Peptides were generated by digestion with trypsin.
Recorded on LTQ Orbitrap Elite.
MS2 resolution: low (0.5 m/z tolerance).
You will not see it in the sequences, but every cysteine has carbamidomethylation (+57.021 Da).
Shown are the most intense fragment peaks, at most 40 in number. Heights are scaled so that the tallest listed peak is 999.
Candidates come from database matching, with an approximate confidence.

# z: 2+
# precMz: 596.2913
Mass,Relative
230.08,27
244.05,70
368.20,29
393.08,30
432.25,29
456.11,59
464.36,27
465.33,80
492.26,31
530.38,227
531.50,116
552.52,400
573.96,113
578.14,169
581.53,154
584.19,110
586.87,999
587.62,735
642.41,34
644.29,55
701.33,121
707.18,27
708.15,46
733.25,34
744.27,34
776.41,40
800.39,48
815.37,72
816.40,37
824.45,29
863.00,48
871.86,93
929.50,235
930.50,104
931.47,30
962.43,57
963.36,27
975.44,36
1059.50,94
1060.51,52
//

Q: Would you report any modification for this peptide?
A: Yes. Modification list: a SILAC label on K1 and a SILAC label on K10.

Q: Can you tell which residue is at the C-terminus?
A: That is lysine (K).

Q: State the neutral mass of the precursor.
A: Evaluating 2 × (m/z − 1.00728) gives 1190.568 Da.

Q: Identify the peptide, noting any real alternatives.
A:
1) K(+4)PFACSECGK(+4) (prob. 99%)

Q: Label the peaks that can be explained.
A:
230.08  b2
368.20  y3
530.38  y9++
584.19  y5
586.87  precursor-H2O++
744.27  y6
815.37  y7
816.40  y7 13C
824.45  b7
962.43  y8
963.36  y8 13C
1059.50  y9
1060.51  y9 13C

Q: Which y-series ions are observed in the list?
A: y3, y5, y6, y7, y8 and y9.

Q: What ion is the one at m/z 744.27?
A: m/z 744.27: y6, the last 6 residues (CSECGK), charge 1+.

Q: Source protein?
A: Zinc finger protein 460 (ZNF460, Q14592), residues 306 to 315.